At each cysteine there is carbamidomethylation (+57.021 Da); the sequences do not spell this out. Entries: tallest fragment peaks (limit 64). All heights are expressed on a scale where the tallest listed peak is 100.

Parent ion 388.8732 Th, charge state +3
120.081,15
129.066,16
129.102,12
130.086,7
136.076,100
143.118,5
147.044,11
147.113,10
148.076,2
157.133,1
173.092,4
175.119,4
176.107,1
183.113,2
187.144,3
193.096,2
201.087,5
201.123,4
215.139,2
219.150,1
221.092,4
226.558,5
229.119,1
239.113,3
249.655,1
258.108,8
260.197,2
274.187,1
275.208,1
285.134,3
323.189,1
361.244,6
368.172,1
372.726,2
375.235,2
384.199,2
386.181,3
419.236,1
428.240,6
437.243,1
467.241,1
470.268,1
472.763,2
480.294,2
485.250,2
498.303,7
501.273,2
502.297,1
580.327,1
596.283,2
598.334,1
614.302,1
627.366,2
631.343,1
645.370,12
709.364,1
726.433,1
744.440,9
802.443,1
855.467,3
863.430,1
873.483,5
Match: YGAEVFHTLK (very high)
Share of listed intensity explained: 83% | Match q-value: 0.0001 | Protein match: Enolase (eno, H9UEN1) | Location: 182-191 | Organism: Fervidobacterium pennivorans | Neutral mass: 1163.598 Da
Assigned peaks:
120.081: immonium F
129.066: internal GA
129.102: y1-H2O
130.086: y1-NH3
136.076: immonium Y
147.113: y1
173.092: internal AE-CO
187.144: internal TL-CO
193.096: a2
201.087: internal AE
201.123: internal EV-CO
215.139: internal TL
221.092: b2
229.119: internal EV
239.113: internal HT
249.655: y4(2+)
258.108: internal GAE
260.197: y2
285.134: internal FH
323.189: y5(2+)
361.244: y3
368.172: internal FHT-H2O
372.726: y6(2+)
386.181: internal FHT
428.240: y7-H2O(2+)
437.243: y7(2+)
472.763: y8(2+)
480.294: y4-H2O
485.250: internal VFHT
498.303: y4
501.273: y9(2+)
627.366: y5-H2O
645.370: y5
726.433: y6-H2O
744.440: y6
855.467: y7-H2O
873.483: y7

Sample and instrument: The sample was prepared from Fervidobacterium pennivorans DSM 9078. Experimental condition: strain: DSM 9078; genome: CP003260. The protease here was trypsin. Instrument of acquisition: Orbitrap Exploris 480.